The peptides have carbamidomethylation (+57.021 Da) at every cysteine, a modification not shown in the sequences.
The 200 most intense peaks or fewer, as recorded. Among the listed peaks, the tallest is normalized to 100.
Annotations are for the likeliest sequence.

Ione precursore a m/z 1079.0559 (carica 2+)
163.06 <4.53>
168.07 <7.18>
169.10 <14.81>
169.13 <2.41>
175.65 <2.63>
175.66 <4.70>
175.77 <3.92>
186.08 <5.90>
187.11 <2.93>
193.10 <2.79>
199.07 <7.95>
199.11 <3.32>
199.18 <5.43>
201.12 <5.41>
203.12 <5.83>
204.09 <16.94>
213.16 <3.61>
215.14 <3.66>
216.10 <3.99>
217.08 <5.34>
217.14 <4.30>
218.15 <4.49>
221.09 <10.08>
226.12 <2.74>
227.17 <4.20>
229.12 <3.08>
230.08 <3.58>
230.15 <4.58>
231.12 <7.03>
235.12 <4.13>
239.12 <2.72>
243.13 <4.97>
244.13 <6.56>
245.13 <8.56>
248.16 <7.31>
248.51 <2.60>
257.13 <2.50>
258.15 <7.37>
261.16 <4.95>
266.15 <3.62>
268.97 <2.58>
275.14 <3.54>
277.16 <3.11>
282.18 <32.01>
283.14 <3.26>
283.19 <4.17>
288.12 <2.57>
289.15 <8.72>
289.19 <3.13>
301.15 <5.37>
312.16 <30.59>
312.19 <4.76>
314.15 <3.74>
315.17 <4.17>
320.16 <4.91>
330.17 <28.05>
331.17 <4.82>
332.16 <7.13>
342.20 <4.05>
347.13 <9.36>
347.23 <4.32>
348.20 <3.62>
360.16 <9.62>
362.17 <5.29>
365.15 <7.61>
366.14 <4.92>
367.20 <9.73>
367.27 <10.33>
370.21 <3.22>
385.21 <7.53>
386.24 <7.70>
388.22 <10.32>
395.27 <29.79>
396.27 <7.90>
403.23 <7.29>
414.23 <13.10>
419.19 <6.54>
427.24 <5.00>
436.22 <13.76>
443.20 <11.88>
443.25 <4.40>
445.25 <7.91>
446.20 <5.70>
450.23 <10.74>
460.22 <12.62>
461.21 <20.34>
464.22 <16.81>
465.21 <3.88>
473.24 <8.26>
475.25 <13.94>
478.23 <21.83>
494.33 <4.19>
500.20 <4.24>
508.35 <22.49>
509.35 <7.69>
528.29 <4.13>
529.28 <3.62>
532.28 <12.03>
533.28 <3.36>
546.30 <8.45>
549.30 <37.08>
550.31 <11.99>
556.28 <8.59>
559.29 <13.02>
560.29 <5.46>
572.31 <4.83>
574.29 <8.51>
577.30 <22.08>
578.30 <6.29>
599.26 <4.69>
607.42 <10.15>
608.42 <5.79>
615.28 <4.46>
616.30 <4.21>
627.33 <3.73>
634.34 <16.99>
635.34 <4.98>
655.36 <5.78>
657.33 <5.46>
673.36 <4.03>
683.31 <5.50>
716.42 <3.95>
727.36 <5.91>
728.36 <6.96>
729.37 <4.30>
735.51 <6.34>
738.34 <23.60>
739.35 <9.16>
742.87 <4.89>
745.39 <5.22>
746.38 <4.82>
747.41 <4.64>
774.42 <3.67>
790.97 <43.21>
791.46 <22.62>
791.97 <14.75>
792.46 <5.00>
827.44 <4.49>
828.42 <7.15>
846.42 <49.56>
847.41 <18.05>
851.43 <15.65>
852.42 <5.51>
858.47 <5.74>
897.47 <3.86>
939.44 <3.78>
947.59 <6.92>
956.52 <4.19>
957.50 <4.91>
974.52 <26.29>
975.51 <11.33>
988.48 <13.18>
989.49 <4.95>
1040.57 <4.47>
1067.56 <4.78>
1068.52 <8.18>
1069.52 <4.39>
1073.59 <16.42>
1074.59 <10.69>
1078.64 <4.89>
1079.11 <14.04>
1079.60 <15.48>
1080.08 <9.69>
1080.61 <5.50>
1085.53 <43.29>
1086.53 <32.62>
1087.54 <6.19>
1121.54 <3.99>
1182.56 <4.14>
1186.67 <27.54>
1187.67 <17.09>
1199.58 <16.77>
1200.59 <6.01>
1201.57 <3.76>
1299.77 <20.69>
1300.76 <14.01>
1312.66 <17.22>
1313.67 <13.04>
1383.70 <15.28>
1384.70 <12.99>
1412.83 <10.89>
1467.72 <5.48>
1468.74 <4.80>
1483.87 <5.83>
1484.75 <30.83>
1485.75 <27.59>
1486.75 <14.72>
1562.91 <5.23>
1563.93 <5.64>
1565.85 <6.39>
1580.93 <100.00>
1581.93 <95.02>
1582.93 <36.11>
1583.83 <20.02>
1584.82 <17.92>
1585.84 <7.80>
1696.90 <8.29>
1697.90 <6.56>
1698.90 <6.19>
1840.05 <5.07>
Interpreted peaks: 218.15 y2 +AK; 289.19 y3 +A; 403.23 y4 +N; 738.34 y7 +GYD; 851.43 y8 +I; 988.48 y9 +H; 1085.53 y10 +P; 1199.58 y11 +N; 1312.66 y12 +L; 1383.70 y13 +A; 1484.75 y14 +T; 742.87 y14^2; 1583.83 y15 +V; 1696.90 y16 +L; 217.08 b2 +ES; 330.17 b3 +L; 461.21 b4 +M; 574.29 b5 +L; 673.36 b6 +V; 774.42 b7 +T; 201.12 y2-NH3; 1068.52 y10-NH3; 1182.56 y11-NH3; 1467.72 y14-NH3; 199.07 b2-H2O; 312.16 b3-H2O; 443.20 b4-H2O; 556.28 b5-H2O; 655.36 b6-H2O; 827.44 b8-H2O; 546.30 a5; 314.15 int(SLM-H2O); 332.16 int(SLM); 348.20 int(PHI); 445.25 int(SLML); 683.31 int(PHIGYD); 331.17 b3 iso1; 989.49 y9 iso1; 1069.52 y10-NH3 iso1; 1086.53 y10 iso1; 1087.54 y10 iso2; 1313.67 y12 iso1; 1384.70 y13 iso1; 1485.75 y14 iso1; 1486.75 y14 iso2; 1697.90 y16 iso1; 1698.90 y16 iso2
Peptide call: ESLMLVTALNPHIGYDNAAK
Match confidence: very high
Mods: none | Chemical formula: C95H153N25O30S | Bond coverage: 15 of 19 | Neutral mass: 2156.097 Da
Probably co-isolated: YGVSGIPALIIVKPDGTEVTK (2+), giving 221.09 b2; 248.16 y2; 320.16 b3; 347.23 y3; 464.22 b5; 577.30 b6; 634.34 y6; 745.39 b8; 846.42 y8; 858.47 b9; 974.52 y9; 1073.59 y10; 1186.67 y11; 1412.83 y13; 1483.87 y14; 1580.93 y15

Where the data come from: Proteolytic enzyme: trypsin. Note that fragmentation was by HCD.